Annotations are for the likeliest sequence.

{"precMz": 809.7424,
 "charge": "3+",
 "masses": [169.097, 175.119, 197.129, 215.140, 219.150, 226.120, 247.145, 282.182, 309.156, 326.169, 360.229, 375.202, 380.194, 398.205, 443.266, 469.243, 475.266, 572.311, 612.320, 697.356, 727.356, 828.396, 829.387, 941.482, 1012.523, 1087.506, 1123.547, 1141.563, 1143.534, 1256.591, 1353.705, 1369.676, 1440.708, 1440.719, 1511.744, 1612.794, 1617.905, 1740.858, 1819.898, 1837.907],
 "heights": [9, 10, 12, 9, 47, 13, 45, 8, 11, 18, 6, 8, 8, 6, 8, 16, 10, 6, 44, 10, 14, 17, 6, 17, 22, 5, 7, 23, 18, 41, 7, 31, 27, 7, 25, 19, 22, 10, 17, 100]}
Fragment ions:
175.119: y1+
197.129: internal LT-H2O
215.140: internal LT
219.150: a2+
226.120: internal PGA
247.145: b2+
360.229: b3+
398.205: internal PGATA
443.266: b4-H2O+
469.243: internal PGATAA
475.266: y5+
572.311: b5-H2O+
612.320: y6+
727.356: y7+
828.396: y8+
941.482: y9+
1012.523: y10+
1123.547: y11-H2O+
1141.563: y11+
1256.591: y12+
1369.676: y13+
1440.708: y14+
1511.744: y15+
1612.794: y16+
1740.858: y18+
1819.898: y19-H2O+
1837.907: y19+
Possible peptides:
1. FVLTEPGATAALDEALTDHGATAR (prob. 0.99)
Modifications: none; Chemical formula: C105H167N29O37; Explained intensity: 81%; Protein match: Tyrocidine synthase 3 (tycC7, A0ABY3ZDT2); Position in protein: 339-362; Organism: Streptomyces rimosus; Neutral mass: 2426.205 Da; Order not fixed by the main ion series: F1-V2, T4-E5, G7-A8, G20-A23

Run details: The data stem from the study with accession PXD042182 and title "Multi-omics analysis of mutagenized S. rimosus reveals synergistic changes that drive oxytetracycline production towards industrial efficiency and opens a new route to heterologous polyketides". The sample under study is from Streptomyces rimosus subsp. rimosus. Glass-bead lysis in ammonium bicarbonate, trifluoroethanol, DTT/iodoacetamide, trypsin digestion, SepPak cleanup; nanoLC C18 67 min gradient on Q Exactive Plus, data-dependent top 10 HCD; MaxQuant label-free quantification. Recorded for this sample: material: cells. Digestion: trypsin. Note that fragments of known charge are reported as if singly charged.